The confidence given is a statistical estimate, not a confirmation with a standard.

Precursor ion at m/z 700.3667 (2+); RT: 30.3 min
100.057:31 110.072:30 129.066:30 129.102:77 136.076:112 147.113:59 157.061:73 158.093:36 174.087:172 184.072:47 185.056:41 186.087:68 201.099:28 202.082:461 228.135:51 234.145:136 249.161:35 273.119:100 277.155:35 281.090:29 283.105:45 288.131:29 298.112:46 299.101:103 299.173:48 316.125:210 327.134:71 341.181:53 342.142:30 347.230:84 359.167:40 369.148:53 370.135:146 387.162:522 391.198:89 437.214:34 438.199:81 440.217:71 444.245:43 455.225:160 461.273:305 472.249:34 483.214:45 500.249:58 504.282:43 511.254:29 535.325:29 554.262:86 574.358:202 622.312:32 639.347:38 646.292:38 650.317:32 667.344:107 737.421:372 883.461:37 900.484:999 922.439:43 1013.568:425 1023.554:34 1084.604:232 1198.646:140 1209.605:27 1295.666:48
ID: NSNAIYYINLSK
Match confidence: high, 99%
Alternatives: none
Modifications: none
Chemical formula: C63H98N16O20
Calculated mass: 1398.7143 Da
Bond coverage: 10 of 11
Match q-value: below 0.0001
Protein: Phosphoribosylformylglycinamidine synthase (purL, F0RIM6)
Residues: 776-787
Residues the ladder does not order: N1-S2
What each peak is: y1 = 147.113; y2 = 234.145; y3 = 347.230; y4 = 461.273; y5 = 574.358; y6 = 737.421; y7 = 900.484; y8 = 1013.568; y9 = 1084.604; y10 = 1198.646; b2 = 202.082; b3 = 316.125; b4 = 387.162; b5 = 500.249; y1-H2O = 129.102; y4-NH3 = 444.245; y7-NH3 = 883.461; b2-H2O = 184.072; b2-NH3 = 185.056; b3-H2O = 298.112; b3-NH3 = 299.101; b4-H2O = 369.148; b4-NH3 = 370.135; b8-NH3 = 922.439; a2 = 174.087; a3 = 288.131; a4 = 359.167; a5 = 472.249; internal-NA-CO = 158.093; internal-NA = 186.087; internal-IN = 228.135; internal-IY-CO = 249.161; internal-SNA = 273.119; internal-IY = 277.155; internal-NAI = 299.173; internal-YY = 327.134; internal-YIN = 391.198; internal-IYY = 440.217; internal-YINL = 504.282; internal-AIYY = 511.254; internal-YYIN = 554.262; imm. Y = 136.076

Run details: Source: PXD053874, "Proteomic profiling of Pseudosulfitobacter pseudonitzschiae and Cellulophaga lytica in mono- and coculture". The study's record names Cellulophaga lytica and Pseudosulfitobacter pseudonitzschiae. Recorded for this sample: material: cells from agar colonies; medium: RMAR agar (1.2% agar). The protease used was trypsin. Fragmentation was carried out by HCD, with Orbitrap Exploris 480 as the instrument.